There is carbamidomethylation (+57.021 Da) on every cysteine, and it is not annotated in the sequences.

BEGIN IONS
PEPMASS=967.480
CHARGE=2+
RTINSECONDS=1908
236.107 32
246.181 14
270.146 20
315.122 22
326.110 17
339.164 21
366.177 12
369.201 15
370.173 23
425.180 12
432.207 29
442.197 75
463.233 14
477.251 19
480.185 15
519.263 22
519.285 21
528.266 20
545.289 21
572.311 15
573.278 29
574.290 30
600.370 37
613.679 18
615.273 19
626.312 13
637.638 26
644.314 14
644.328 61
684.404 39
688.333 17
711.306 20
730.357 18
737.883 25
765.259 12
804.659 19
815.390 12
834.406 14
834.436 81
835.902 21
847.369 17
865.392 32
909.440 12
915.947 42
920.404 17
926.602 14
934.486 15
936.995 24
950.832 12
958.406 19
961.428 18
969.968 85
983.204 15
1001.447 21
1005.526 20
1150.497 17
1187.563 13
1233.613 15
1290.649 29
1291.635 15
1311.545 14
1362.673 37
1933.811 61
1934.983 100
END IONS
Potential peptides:
1. N(deam)GSTVIAGDGQVSM(ox)GPTVVK [toss-up]
2. NGSTVIAGDGQ(deam)VSM(ox)GPTVVK [long shot]
Ions assigned (first sequence):
y2: 246.181
b5-H2O: 442.197
a6: 545.289
b6: 573.278
y6: 600.370
b7-H2O: 626.312
b7: 644.328
y15(2+): 737.883
y8: 834.436
b11: 1001.447
b13: 1187.563
y12: 1233.613
y13: 1290.649

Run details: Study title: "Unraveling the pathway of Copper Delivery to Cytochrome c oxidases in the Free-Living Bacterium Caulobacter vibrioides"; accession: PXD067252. Biological source: Caulobacter vibrioides NA1000. Sample conditions: strain: NA1000; material: whole cells. The peptides come from proteins digested with trypsin. Acquisition instrument: timsTOF Pro.